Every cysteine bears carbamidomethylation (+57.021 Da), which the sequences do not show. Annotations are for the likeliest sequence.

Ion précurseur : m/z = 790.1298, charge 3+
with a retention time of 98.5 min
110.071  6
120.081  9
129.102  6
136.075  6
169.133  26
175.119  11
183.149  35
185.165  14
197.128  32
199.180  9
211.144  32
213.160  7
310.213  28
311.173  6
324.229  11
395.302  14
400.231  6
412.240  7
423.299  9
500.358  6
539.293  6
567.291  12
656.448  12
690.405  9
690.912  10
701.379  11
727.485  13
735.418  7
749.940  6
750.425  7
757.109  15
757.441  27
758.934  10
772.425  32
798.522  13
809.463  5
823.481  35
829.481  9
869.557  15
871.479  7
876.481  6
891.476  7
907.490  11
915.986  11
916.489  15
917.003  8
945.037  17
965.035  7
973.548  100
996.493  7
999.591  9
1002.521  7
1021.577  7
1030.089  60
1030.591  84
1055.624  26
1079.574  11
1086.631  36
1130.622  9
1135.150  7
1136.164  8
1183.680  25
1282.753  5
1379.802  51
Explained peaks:
110.071  immonium H
169.133  a2
175.119  y1
183.149  internal PL-CO
185.165  internal VL-CO
197.128  b2
211.144  internal PL
213.160  internal VL
310.213  b3
324.229  internal PLI
395.302  a4
423.299  b4
500.358  y4
656.448  y6
690.405  y14++
690.912  y14++ M+1
727.485  y7
750.425  b15++
757.109  y23+++
757.441  y23+++ M+1
758.934  y15++
798.522  y8
809.463  y16++
869.557  y9
876.481  b19-H2O++
945.037  y19++
965.035  y20-NH3++
973.548  y20++
1021.577  y21-NH3++
1030.089  y21++
1030.591  y21++ M+1
1055.624  y11
1086.631  b11
1135.150  y23++
1183.680  y12
1282.753  y13
1379.802  y14
Candidate: VPLIGGTITHPVQGEAAAGVVLLR
Reliability: 99%
Cleavages seen: 17 of 23

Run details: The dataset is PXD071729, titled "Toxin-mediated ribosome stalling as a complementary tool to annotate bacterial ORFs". The biological source of the sample is Mycobacterium tuberculosis H37Rv. enzyme=trypsin. Mass spectrometer: Orbitrap Eclipse.